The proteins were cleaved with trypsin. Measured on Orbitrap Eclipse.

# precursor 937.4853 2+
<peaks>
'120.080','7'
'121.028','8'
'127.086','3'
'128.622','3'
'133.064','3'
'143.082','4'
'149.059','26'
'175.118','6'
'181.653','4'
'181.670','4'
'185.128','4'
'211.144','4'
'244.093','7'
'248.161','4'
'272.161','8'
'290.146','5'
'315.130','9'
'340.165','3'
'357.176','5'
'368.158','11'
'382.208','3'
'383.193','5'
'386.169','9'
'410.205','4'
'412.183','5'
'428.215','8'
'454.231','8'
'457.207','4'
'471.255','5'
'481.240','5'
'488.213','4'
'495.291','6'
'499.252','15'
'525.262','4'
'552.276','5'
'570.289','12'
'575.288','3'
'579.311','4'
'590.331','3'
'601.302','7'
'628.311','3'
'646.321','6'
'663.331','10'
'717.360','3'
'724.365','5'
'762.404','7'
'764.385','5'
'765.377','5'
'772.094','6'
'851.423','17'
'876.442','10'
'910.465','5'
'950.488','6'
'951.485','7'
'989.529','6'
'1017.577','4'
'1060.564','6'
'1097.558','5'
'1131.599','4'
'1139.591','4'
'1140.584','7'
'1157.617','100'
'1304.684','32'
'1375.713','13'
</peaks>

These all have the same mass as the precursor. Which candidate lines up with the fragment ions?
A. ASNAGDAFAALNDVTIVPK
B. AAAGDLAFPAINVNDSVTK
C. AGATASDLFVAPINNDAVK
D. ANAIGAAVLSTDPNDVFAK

Choice B (AAAGDLAFPAINVNDSVTK).

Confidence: 0.99
Assignments: 120.080 Imm-F, 143.082 b2+, 185.128 internal-LA, 244.093 internal-AGD, 248.161 y2+, 315.130 internal-AAGD, 357.176 internal-AGDL, 368.158 b5-H2O+, 386.169 b5+, 471.255 a6+, 481.240 b6-H2O+, 495.291 internal-PAINV, 499.252 b6+, 552.276 b7-H2O+, 570.289 b7+, 579.311 y11++, 663.331 y6+, 717.360 b8+, 762.404 y7+, 876.442 y8+, 989.529 y9+, 1060.564 y10+, 1140.584 y11-NH3+, 1157.617 y11+, 1304.684 y12+, 1375.713 y13+